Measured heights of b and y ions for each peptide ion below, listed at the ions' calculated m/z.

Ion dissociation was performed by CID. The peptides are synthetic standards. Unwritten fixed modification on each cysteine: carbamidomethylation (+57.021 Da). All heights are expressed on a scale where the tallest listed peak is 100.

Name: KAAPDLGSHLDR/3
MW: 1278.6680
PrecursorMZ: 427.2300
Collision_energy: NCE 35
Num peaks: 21
175.119 10 y1
270.648 3 y4++
271.176 2 b3
290.146 2 y2
314.164 3 y5++
342.675 4 y6++
370.701 1 b8++
399.217 100 y7++
403.230 5 y3
439.230 2 b9++
483.256 26 b5
495.772 3 b10++
505.257 31 y9++
540.289 4 y4
540.775 23 y10++
553.285 20 b11++
576.294 27 y11++
596.340 2 b6
627.321 1 y5
684.342 3 y6
740.394 1 b8

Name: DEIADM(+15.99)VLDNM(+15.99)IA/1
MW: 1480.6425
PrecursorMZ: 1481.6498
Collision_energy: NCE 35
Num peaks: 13
691.260 5 b6
692.328 50 y6
790.329 64 b7
791.397 68 y7
903.413 82 b8
938.432 18 y8
1018.440 86 b9
1053.459 18 y9
1124.496 18 y10
1132.483 55 b10
1279.518 100 b11
1366.623 5 y12
1392.602 64 b12

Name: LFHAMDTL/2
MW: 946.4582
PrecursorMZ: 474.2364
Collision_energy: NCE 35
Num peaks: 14
233.150 22 y2
235.132 3 b4++
261.160 3 b2
348.177 7 y3
358.165 2 b6++
398.219 9 b3
408.689 44 b7++
417.694 14 y7++
550.254 4 y5
600.296 24 b5
687.313 5 y6
715.323 35 b6
816.371 100 b7
834.381 5 y7

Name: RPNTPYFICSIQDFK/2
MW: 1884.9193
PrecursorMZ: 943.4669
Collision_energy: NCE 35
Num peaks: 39
294.181 23 y2
368.204 2 b3
409.208 11 y3
438.722 5 b7++
469.252 6 b4
495.264 7 b8++
505.752 2 y8++
537.267 14 y4
566.305 3 b5
575.279 2 b9++
579.287 1 y9++
618.795 3 b10++
650.351 9 y5
660.818 1 y10++
675.337 3 b11++
709.345 2 y11++
729.368 18 b6
737.383 20 y6
739.366 3 b12++
759.869 2 y12++
796.880 14 b13++
865.416 2 y14++
870.414 11 b14++
876.436 30 b7
897.413 36 y7
989.520 62 b8
1010.498 11 y8
1149.551 26 b9
1157.566 9 y9
1236.583 23 b10
1320.629 2 y10
1349.667 46 b11
1417.682 12 y11
1477.726 25 b12
1518.730 4 y12
1592.753 100 b13
1632.773 4 y13
1729.825 6 y14
1739.821 14 b14

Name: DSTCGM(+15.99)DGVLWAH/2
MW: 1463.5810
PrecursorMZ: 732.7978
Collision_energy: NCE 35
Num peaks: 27
227.114 15 y2
304.114 3 b3
341.687 6 y6++
399.201 6 y7++
413.193 68 y3
464.145 15 b4
472.718 12 y8++
501.229 9 y9++
521.166 18 b5
526.277 91 y4
581.244 44 y10++
625.346 47 y5
631.768 100 y11++
668.201 79 b6
675.284 97 y12++
682.367 53 y6
783.228 24 b7
797.394 41 y7
840.250 24 b8
939.318 47 b9
944.429 26 y8
1001.451 44 y9
1052.402 47 b10
1161.482 18 y10
1238.482 18 b11
1262.529 6 y11
1309.519 29 b12

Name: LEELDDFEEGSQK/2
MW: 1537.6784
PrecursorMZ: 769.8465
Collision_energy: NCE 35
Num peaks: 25
243.134 19 b2
275.171 2 y2
362.203 7 y3
372.177 24 b3
419.225 26 y4
485.261 15 b4
548.267 35 y5
584.262 5 y10++
600.288 19 b5
648.783 19 y11++
677.310 44 y6
713.304 9 y12++
715.314 18 b6
824.378 40 y7
862.383 12 b7
939.405 53 y8
991.425 14 b8
1054.432 100 y9
1120.468 14 b9
1167.516 46 y10
1177.490 7 b10
1264.522 4 b11
1296.559 59 y11
1392.580 6 b12
1425.602 2 y12

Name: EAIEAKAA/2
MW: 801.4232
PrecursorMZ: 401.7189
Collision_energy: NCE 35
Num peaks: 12
161.092 8 y2
201.087 11 b2
289.187 100 y3
301.679 32 y6++
314.171 16 b3
321.676 8 b6++
357.195 11 b7++
360.224 70 y4
489.267 62 y5
602.351 16 y6
642.346 3 b6
713.383 3 b7

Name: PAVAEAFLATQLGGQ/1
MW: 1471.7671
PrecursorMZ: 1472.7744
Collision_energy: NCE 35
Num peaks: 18
468.245 4 b5
502.262 1 y5
539.282 7 b6
603.310 7 y6
674.347 3 y7
686.351 22 b7
787.431 9 y8
799.435 41 b8
870.472 49 b9
934.499 7 y9
971.520 29 b10
1005.536 4 y10
1099.578 60 b11
1134.579 2 y11
1205.616 3 y12
1212.662 100 b12
1269.684 32 b13
1326.705 41 b14

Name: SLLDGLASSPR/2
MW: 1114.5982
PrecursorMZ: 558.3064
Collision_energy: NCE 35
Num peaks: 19
175.119 3 y1
201.123 21 b2
272.172 30 y2
314.207 15 b3
315.682 2 y6++
359.204 72 y3
429.234 23 b4
446.236 77 y4
458.248 50 y9++
486.256 7 b5
517.273 100 y5
599.340 47 b6
630.357 13 y6
670.377 46 b7
687.378 39 y7
757.409 44 b8
802.405 62 y8
844.441 16 b9
915.489 47 y9

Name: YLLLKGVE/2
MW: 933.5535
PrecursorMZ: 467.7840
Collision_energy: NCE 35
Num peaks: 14
148.060 3 y1
277.155 44 b2
304.150 1 y3
329.710 1 y6++
344.723 2 b6++
390.239 13 b3
394.257 1 b7++
432.245 8 y4
503.323 3 b4
545.329 24 y5
631.418 2 b5
658.413 100 y6
771.497 3 y7
787.508 11 b7

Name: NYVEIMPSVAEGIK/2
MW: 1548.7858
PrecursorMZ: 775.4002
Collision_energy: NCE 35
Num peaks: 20
278.114 6 b2
377.182 16 b3
446.261 1 y4
506.225 16 b4
517.298 4 y5
616.366 1 y6
619.309 27 b5
636.847 6 y12++
703.398 3 y7
750.349 40 b6
800.451 100 y8
847.402 2 b7
931.492 64 y9
1033.502 3 b9
1044.576 30 y10
1104.539 1 b10
1173.618 41 y11
1233.582 2 b11
1272.687 20 y12
1403.688 5 b13

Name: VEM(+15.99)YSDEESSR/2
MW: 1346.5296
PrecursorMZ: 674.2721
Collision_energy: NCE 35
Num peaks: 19
229.118 8 b2
262.151 5 y2
349.183 16 y3
376.154 25 b3
478.226 19 y4
539.217 13 b4
560.217 100 y9++
607.268 19 y5
624.738 14 y10++
626.249 10 b5
722.295 34 y6
741.276 7 b6
809.327 66 y7
870.319 7 b7
972.391 76 y8
999.361 9 b8
1086.393 3 b9
1119.426 39 y9
1173.425 1 b10

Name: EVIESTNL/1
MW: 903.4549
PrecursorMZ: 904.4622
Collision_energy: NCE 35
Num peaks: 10
342.202 10 b3
347.193 5 y3
434.225 15 y4
471.245 43 b4
558.277 35 b5
563.267 65 y5
659.325 54 b6
676.351 66 y6
773.368 100 b7
775.420 6 y7